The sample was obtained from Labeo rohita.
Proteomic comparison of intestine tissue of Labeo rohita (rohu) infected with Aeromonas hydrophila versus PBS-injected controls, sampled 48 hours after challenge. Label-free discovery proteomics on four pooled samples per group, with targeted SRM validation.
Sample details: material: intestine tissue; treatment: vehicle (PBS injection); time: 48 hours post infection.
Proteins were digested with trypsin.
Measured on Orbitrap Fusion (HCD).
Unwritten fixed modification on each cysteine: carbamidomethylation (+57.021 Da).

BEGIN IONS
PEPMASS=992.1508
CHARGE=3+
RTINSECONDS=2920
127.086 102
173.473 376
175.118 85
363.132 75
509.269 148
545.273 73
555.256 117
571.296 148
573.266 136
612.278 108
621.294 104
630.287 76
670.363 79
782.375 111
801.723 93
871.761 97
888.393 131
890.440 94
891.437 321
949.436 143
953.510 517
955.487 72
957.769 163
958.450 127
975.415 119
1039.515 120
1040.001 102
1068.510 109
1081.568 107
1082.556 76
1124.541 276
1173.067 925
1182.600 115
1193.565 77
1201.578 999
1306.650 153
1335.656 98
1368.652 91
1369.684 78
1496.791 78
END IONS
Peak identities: 175.118 [y1], 363.132 [b4], 509.269 [b6-CH4SO], 545.273 [a6], 555.256 [b6-H2O], 571.296 [y6], 573.266 [b6], 612.278 [b7-H2O], 630.287 [b7], 670.363 [y7], 888.393 [b20-NH3++], 890.440 [y30+++], 891.437 [y19++], 953.510 [y10], 1039.515 [y23++], 1081.568 [y12], 1124.541 [y25++], 1173.067 [y26++], 1182.600 [y13], 1193.565 [b14], 1201.578 [y27++], 1306.650 [y29++], 1368.652 [y15], 1496.791 [y16]
Potential peptides:
* GM(ox)TGPIGPP(ox)GPAGAP(ox)GDKGETGAP(ox)GLVGPNGAR - 0.40
* something unlisted - 0.60